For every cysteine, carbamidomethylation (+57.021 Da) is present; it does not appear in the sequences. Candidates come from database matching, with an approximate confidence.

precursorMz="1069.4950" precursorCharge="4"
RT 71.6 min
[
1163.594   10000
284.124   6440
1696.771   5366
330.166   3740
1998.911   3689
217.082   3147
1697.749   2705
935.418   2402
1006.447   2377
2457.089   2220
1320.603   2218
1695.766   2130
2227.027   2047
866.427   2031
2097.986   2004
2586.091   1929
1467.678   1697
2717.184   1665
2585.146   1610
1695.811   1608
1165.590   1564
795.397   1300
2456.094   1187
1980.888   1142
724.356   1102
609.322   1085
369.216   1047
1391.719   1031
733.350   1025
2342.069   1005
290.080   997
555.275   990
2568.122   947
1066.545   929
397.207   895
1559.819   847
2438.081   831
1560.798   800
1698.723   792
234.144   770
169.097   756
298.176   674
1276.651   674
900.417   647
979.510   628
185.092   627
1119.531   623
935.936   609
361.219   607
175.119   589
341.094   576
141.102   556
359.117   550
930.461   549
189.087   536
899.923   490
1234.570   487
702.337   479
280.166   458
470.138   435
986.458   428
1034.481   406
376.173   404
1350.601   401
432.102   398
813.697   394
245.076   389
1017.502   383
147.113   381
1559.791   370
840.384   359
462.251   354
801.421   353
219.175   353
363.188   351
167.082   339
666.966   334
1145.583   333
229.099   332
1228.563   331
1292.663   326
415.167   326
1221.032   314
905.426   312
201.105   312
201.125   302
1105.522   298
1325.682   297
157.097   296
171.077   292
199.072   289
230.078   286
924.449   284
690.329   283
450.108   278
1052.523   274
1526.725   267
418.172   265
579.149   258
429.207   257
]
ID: ECCEKPLLEK(me)SHCIAEVENDEMPADLPSLAADFVESK (0.40); or ECCEK(me)PLLEKSHCIAEVENDEMPADLPSLAADFVESK (0.40); or ECCEKPLLE(me)KSHCIAEVENDEMPADLPSLAADFVESK (0.05)
The peaks do not settle the modification site.
From protein: Albumin (ALB, P02768)
Position in protein: 301-337
Measured neutral mass: 4273.951 Da
Assignments, assuming the first: PA-CO internal = 141.102 | y1+ = 147.113 | PS-CO internal = 157.097 | PS-H2O internal = 167.082 | PA internal = 169.097 | PS internal = 185.092 | ES-CO internal = 189.087 | ES-H2O internal = 199.072 | MP-CO internal = 201.105 | SL internal = 201.125 | ES internal = 217.082 | MP internal = 229.099 | ND internal = 230.078 | y2+ = 234.144 | DE internal = 245.076 | LPS-H2O internal = 280.166 | PAD internal = 284.124 | b2+ = 290.080 | LPS internal = 298.176 | y3+ = 363.188 | PSLA internal = 369.216 | PADL internal = 397.207 | MPAD internal = 415.167 | b3-H2O+ = 432.102 | b3+ = 450.108 | y4+ = 462.251 | PSLAAD internal = 555.275 | b4+ = 579.149 | y5+ = 609.322 | b16+++ = 666.966 | y6+ = 724.356 | y7+ = 795.397 | y8+ = 866.427 | b14++ = 899.923 | b14++ iso1 = 900.417 | y9+ = 979.510 | y10+ = 1066.545 | y11-H2O+ = 1145.583 | y11+ = 1163.594 | b20++ = 1228.563 | y13+ = 1391.719 | y15+ = 1559.791 | b29-NH3++ = 1696.771 | b16-H2O+ = 1980.888 | b16+ = 1998.911 | b17+ = 2097.986 | b18+ = 2227.027 | b20-H2O+ = 2438.081 | b20+ = 2456.094 | b20+ iso1 = 2457.089 | b21-NH3+ = 2568.122 | b21+ = 2585.146

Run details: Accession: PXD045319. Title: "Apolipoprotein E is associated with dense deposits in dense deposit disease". The sample under study is from Homo sapiens. FFPE kidney sections; glomeruli laser-microdissected, heat-extracted in Tris/zwittergent, reduced (TCEP), alkylated, trypsin/LysC digested; nanoLC C18 80-min gradient, DDA on Orbitrap Exploris 480 or Q Exactive HF. Recorded for this sample: material: laser-microdissected glomeruli (FFPE kidney biopsy); clinical group: C3 glomerulonephritis. Digestion of the proteins employed trypsin.